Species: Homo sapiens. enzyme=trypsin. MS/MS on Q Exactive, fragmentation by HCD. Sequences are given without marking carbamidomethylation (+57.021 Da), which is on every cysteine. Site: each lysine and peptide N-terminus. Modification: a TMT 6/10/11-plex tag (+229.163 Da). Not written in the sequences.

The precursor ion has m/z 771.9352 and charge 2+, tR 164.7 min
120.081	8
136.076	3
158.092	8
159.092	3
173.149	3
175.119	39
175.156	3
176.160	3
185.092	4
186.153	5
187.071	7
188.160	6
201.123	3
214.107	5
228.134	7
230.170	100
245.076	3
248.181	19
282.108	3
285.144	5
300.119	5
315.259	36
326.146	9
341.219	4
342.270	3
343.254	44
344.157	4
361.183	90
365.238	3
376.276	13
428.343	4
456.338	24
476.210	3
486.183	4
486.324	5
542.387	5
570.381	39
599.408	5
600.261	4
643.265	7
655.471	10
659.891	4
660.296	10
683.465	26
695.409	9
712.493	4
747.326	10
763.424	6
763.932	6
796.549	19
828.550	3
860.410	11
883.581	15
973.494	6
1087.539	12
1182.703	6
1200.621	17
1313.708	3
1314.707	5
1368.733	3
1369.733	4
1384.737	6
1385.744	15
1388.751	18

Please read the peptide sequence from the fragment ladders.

A precursor at m/z 771.9352 with charge 2+ means a neutral mass of 1541.856 Da.

y ladder, read from the C-terminal end, beginning with water plus a proton (19.018):
y1 175.119: +156.101 = R
y 361.183: +186.064 = a gap consistent with W, or A + D, or E + G
y 476.210: +115.027 = D
y 660.296: +184.086 = a gap consistent with P + S
y 747.326: +87.030 = S
y 860.410: +113.084 = L/I
y 973.494: +113.084 = L/I
y 1087.539: +114.045 = N
y 1200.621: +113.082 = L/I
Last y -> MH+ (whole peptide): 342.24 = L/I with the terminal +229.16

b series, read from the N-terminus, starting from a proton (1.007):
b1 343.254: +342.247 = L/I with the terminal +229.16
b2 456.338: +113.084 = L/I
b3 570.381: +114.043 = N
b4 683.465: +113.084 = L/I
b5 796.549: +113.084 = L/I
b6 883.581: +87.032 = S
b 1182.703: +299.122 = a gap that this step does not resolve
Subtracting water and the last b ion from MH+: 342.15 = a gap that this step does not resolve

Combined: LLNLLS<gap 184.086>D<gap 186.064>R. These steps give only the mass of each gap. Read L as L or I.

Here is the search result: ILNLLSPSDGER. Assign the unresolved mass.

184.086: PS, 184.085 by calculation
186.064: GE, 186.064 by calculation
Calculated mass 1541.862 Da; observed 1541.856 Da.

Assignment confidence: very strong, 99%
Peak identities: [(175.119, "y1"), (361.183, "y3"), (476.210, "y4"), (660.296, "y6"), (747.326, "y7"), (860.410, "y8"), (973.494, "y9"), (1087.539, "y10"), (1200.621, "y11"), (343.254, "b1"), (456.338, "b2"), (570.381, "b3"), (683.465, "b4"), (796.549, "b5"), (883.581, "b6"), (1182.703, "b9"), (158.092, "y1-NH3"), (344.157, "y3-NH3"), (643.265, "y6-NH3"), (315.259, "a1"), (428.343, "a2"), (542.387, "a3"), (655.471, "a4"), (763.424, "parent-NH3^2+"), (185.092, "int SP"), (187.071, "int GE"), (201.123, "int LS"), (228.134, "int LN"), (282.108, "int PSD-H2O"), (300.119, "int PSD"), (341.219, "int LNL"), (486.183, "int PSDGE"), (230.170, "tag ion"), (763.932, "parent-NH3^2+ isotope")]